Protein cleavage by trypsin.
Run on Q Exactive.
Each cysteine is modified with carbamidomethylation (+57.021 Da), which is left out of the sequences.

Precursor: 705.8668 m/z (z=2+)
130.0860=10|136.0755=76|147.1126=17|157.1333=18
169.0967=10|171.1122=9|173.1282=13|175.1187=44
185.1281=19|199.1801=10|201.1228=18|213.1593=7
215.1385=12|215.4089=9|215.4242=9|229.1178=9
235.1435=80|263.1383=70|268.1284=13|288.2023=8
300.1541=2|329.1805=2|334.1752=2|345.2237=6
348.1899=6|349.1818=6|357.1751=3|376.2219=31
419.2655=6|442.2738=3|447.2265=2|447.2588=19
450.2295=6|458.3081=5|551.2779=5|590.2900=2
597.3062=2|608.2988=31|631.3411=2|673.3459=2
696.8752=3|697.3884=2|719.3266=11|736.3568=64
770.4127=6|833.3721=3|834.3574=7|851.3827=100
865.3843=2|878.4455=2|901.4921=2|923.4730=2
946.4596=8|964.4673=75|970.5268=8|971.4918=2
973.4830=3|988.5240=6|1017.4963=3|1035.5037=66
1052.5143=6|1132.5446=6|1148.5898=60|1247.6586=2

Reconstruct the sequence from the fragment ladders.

With a charge of 2+, the precursor at m/z 705.8668 amounts to 1409.719 Da as a neutral molecule.

Start at 19.018 (water plus a proton) and follow the y series from the C-terminus:
y1 175.1187: +156.1009 = R
y3 349.1818: +174.0631 = a gap consistent with S + S
y4 450.2295: +101.0477 = T
y5 551.2779: +101.0484 = T
y6 608.2988: +57.0209 = G
y7 736.3568: +128.0580 = Q
y8 851.3827: +115.0259 = D
y9 964.4673: +113.0846 = L/I
y10 1035.5037: +71.0364 = A
y11 1148.5898: +113.0861 = L/I
y12 1247.6586: +99.0688 = V
Gap between the last y ion and the whole peptide (MH+): 163.07 = Y

In the b series, reading runs from the N-terminus and begins at a proton (1.007):
b2 263.1383: +262.1310 = a gap consistent with V + Y
b3 376.2219: +113.0836 = L/I
b4 447.2588: +71.0369 = A

From these steps alone: YVLALDQGTT<gap 174.0631>R. L is written for L/I.

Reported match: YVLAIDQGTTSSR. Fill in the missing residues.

174.0631: SS, 174.064 by calculation
Total: 1409.715 Da calculated, 1409.719 Da from the precursor.

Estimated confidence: 0.99
Peak assignments: 175.1187: y1 +R | 349.1818: y3 +SS | 450.2295: y4 +T | 551.2779: y5 +T | 608.2988: y6 +G | 736.3568: y7 +Q | 851.3827: y8 +D | 964.4673: y9 +I | 1035.5037: y10 +A | 1148.5898: y11 +L | 1247.6586: y12 +V | 263.1383: b2 +YV | 376.2219: b3 +L | 447.2588: b4 +A | 590.2900: y6-H2O | 719.3266: y7-NH3 | 833.3721: y8-H2O | 834.3574: y8-NH3 | 946.4596: y9-H2O | 1017.4963: y10-H2O | 1132.5446: b11-NH3 | 235.1435: a2 | 419.2655: a4 | 157.1333: internal LA-CO | 185.1281: internal LA | 201.1228: internal ID-CO | 213.1593: internal VL | 229.1178: internal ID | 300.1541: internal AID | 357.1751: internal IDQ | 136.0755: imm(Y)